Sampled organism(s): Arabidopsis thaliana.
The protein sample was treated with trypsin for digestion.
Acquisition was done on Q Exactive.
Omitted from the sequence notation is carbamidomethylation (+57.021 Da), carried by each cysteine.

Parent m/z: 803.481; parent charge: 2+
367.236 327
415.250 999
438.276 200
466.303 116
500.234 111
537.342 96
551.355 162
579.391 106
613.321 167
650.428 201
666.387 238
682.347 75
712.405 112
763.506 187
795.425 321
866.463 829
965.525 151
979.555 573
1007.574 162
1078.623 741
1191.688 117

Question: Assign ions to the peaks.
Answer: 415.250 is y4, 367.236 is b4, 466.303 is b5, 579.391 is b6, 650.428 is b7, 763.506 is b8, 1007.574 is b10, 1078.623 is b11, 1191.688 is b12, 551.355 is internal PGVIAL

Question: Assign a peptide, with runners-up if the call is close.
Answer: VLPGVIALDEAIPVTV [confident]

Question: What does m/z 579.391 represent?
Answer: The peak at m/z 579.391 is b6: the first 6 residues (VLPGVI), charge 1+.

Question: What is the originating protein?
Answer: Phosphoglycerate kinase 1, chloroplastic (PGK1, Q9LD57), residues 466 to 481.